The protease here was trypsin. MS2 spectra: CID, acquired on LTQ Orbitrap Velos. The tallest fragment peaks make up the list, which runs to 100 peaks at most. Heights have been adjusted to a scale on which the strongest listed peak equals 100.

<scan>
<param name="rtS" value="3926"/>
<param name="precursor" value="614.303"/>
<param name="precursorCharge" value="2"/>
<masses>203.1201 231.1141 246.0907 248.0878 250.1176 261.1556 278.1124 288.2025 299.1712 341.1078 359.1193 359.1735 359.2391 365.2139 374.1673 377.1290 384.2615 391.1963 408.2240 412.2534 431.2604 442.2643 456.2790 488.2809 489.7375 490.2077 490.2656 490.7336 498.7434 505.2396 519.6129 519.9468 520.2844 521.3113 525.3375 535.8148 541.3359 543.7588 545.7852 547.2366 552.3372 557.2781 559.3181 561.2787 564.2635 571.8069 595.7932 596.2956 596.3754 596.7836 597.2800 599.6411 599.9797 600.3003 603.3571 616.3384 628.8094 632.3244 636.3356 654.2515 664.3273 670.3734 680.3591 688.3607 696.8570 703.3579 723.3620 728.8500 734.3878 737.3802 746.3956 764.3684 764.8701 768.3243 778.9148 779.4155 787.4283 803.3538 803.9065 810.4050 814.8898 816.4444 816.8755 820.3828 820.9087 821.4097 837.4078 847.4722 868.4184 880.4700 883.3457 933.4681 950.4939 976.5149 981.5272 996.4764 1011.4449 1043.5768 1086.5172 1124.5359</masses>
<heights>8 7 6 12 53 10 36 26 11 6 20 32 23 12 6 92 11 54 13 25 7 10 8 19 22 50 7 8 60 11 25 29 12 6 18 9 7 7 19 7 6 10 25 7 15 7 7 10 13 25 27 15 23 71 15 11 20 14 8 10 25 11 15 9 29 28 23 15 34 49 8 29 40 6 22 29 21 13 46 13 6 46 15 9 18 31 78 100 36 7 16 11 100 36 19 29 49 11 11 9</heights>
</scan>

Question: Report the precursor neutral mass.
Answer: 1226.591 Da = 2 × (m/z − 1.00728).

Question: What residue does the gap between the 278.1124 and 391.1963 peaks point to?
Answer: The interval measures 113.0839 and matches leucine or isoleucine (L/I), residue mass 113.0841.

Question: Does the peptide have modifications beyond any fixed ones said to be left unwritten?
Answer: None to report.

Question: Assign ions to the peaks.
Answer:
y2+ +NK	261.1556
y3+ +F	408.2240
y4+ +L	521.3113
y5+ +D	636.3356
y6+ +S	723.3620
y7+ +N	837.4078
y8+ +L	950.4939
y9++ +Y	557.2781
b2+ +NY	278.1124
b3+ +L	391.1963
b4+ +N	505.2396
b7+ +SDL	820.3828
y8-NH3+	933.4681
b3-NH3+	374.1673
b7-NH3+	803.3538
a2+	250.1176

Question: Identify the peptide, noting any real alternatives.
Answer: NYLNSDLFNK (99%)

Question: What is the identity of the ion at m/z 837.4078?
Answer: That's y7+ at m/z 837.4078, in other words the last 7 residues (NSDLFNK), charge 1+.

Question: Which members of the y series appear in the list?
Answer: y2, y3, y4, y5, y6, y7, y8 and y9.